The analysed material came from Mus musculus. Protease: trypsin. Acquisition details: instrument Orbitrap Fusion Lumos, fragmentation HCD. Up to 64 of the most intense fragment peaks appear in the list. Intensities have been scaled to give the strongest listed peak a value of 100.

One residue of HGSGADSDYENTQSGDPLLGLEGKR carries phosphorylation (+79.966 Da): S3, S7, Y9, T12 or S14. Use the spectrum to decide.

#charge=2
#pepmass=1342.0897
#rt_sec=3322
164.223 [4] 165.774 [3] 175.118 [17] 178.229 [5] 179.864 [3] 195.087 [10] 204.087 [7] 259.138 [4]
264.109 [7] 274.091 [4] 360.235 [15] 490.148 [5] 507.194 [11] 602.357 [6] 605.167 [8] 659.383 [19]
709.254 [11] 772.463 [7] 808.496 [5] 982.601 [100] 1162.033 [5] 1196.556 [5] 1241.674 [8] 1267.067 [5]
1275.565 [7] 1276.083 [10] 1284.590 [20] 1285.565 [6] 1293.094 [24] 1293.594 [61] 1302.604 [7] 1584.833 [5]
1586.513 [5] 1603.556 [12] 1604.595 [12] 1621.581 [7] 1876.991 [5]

The observation of b5 at 490.148 and b6 at 605.167 is consistent with S3 and inconsistent with S7. The signal assigned to b5 at 490.148 and b6 at 605.167 is compatible with S3 and not with Y9. With the modification on S3 there is a fit to b5 at 490.148, b6 at 605.167 and y15 at 1584.833; with it on T12 there is not. HGS[+79.9663]GADSDYENTQSGDPLLGLEGKR, modified at S3.

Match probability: 95%
Annotated peaks: y1 at 175.118 | b2 at 195.087 | b3-H3PO4 at 264.109 | y3 at 360.235 | b5 at 490.148 | b6-H3PO4 at 507.194 | y5 at 602.357 | b6 at 605.167 | y6 at 659.383 | b8-H3PO4 at 709.254 | y7 at 772.463 | y9 at 982.601 | y12 at 1241.674 | parent-H3PO4^2 at 1293.094 | parent-H3PO4^2 M+1 at 1293.594 | y15 at 1584.833 | b15 at 1586.513